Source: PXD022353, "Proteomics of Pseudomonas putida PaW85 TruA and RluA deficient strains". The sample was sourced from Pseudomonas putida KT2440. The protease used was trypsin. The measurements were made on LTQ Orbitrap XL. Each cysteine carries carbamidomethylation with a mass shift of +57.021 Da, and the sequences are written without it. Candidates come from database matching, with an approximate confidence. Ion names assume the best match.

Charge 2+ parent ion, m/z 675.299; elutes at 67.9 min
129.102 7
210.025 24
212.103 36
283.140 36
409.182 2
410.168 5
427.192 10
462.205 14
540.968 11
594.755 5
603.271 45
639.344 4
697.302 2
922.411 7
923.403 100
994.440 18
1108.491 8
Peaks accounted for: 212.103 [internal PN] | 283.140 [internal PNA] | 409.182 [b5-H2O] | 410.168 [b5-NH3] | 427.192 [b5] | 462.205 [y8++] | 594.755 [y11-NH3++] | 603.271 [y11++] | 697.302 [y6] | 923.403 [y8] | 994.440 [y9] | 1108.491 [y10]
Candidate: GSPNAPQ(+0.98)CGFSAR (confidence 85%)
Formula: C55H84N18O20S
Theoretical neutral mass: 1348.5830 Da
Intensity explained: 84%
Bond coverage: 5 of 12
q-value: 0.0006
Neutral mass: 1348.583 Da
Order not shown by the fragments: G1-S2, P6-Q7, C8-R13